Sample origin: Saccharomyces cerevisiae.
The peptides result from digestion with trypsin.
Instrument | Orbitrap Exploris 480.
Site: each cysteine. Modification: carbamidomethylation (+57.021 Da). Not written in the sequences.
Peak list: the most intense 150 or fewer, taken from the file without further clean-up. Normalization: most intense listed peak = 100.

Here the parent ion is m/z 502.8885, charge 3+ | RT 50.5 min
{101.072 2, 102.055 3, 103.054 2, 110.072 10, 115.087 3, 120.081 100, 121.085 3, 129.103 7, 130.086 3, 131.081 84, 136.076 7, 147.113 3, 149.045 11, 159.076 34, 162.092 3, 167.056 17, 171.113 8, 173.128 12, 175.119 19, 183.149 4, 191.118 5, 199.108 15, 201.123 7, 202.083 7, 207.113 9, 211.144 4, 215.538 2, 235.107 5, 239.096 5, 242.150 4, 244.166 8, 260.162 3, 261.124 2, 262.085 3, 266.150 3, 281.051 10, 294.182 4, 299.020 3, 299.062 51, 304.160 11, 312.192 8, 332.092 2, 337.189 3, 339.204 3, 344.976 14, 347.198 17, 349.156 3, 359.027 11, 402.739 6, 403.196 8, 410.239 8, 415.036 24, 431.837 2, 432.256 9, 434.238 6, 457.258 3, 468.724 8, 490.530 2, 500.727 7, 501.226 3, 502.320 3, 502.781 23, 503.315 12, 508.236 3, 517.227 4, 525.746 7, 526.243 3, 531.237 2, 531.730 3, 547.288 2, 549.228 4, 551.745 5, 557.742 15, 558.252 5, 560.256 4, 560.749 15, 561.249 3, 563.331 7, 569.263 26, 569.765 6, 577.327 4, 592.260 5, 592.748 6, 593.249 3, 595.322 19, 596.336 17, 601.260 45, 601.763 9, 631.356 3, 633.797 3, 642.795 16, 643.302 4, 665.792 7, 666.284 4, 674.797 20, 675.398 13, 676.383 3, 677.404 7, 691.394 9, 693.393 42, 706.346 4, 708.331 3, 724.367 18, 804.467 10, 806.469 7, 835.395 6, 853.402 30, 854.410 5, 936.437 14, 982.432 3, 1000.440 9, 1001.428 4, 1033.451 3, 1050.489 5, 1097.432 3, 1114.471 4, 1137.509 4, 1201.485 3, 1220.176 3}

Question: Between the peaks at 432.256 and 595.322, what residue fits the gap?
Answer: It works out to 163.066, which fits tyrosine (Y) (residue mass 163.063).

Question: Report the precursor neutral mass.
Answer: By the relation M = (m/z − 1.00728) × 3, M is 1505.644 Da.

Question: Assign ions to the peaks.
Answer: 175.119 y(1), 304.160 y(2), 432.256 y(3), 595.322 y(4), 724.367 y(5), 853.402 y(6), 1000.440 y(7), 500.727 y(7)++, 1114.471 y(8), 557.742 y(8)++, 601.260 y(9)++, 674.797 y(10)++, 159.076 b(2), 706.346 y(5)-H2O, 835.395 y(6)-H2O, 936.437 y(7)-CH4SO, 982.432 y(7)-H2O, 468.724 y(7)-CH4SO++, 1050.489 y(8)-CH4SO, 525.746 y(8)-CH4SO++, 549.228 y(8)-NH3++, 569.263 y(9)-CH4SO++, 592.260 y(9)-H2O++, 592.748 y(9)-NH3++, 642.795 y(10)-CH4SO++, 665.792 y(10)-H2O++, 666.284 y(10)-NH3++, 131.081 a(2), 202.083 internal SN, 207.113 internal FS-CO, 235.107 internal FS, 262.085 internal NM(ox), 102.055 imm(E), 120.081 imm(F), 136.076 imm(Y), 121.085 imm(F) iso1, 501.226 y(7)++ iso1, 526.243 y(8)-CH4SO++ iso1, 569.765 y(9)-CH4SO++ iso1, 593.249 y(9)-NH3++ iso1, 601.763 y(9)++ iso1, 643.302 y(10)-CH4SO++ iso1, 854.410 y(6) iso1

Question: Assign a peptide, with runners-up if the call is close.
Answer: SAFSNM(ox)EEYKER
How sure: firm, 99%

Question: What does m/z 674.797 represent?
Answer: The m/z 674.797 peak is y(10)++, meaning the last 10 residues (FSNMEEYKER), charge 2+.